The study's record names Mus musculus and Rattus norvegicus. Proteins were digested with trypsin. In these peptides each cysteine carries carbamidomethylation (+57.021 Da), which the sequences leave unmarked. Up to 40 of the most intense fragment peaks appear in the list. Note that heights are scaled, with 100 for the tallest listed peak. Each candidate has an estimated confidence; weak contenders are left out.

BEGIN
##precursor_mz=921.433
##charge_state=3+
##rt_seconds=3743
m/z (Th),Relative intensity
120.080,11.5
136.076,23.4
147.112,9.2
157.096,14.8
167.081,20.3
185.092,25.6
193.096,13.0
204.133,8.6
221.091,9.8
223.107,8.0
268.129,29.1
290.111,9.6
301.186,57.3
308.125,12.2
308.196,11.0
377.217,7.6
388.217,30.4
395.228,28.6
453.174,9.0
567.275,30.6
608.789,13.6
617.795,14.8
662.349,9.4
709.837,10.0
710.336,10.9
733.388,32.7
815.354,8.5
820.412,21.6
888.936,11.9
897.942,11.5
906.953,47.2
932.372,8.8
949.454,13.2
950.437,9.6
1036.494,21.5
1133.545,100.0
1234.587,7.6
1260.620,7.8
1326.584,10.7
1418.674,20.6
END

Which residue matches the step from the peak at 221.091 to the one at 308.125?
Gap of 87.034 observed, consistent with residue mass 87.032 for serine (S).

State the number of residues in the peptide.
Its length is 27 residues.

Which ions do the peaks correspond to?
120.080: immonium F | 136.076: immonium Y | 147.112: y(1) | 157.096: internal-SP-CO | 167.081: internal-SP-H2O | 185.092: internal-SP | 193.096: a(2) | 204.133: y(2) | 221.091: b(2) | 290.111: b(3)-H2O | 301.186: y(3) | 308.125: b(3) | 308.196: internal-PPL | 388.217: y(4) | 395.228: internal-SPPL | 453.174: b(4)-H2O | 567.275: y(11)++ | 608.789: y(12)-H2O++ | 617.795: y(12)++ | 709.837: y(14)++ | 710.336: y(14)++ M+1 | 733.388: y(7) | 820.412: y(8) | 897.942: y(18)-H2O++ | 906.953: y(18)++ | 932.372: b(9)-H2O | 949.454: y(9) | 1036.494: y(10) | 1133.545: y(11) | 1234.587: y(12) | 1326.584: b(13)-H2O | 1418.674: y(14)

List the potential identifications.
#1 GYSYFTGSSPPLSPSTPSESPTFSPGK (confident, 99%)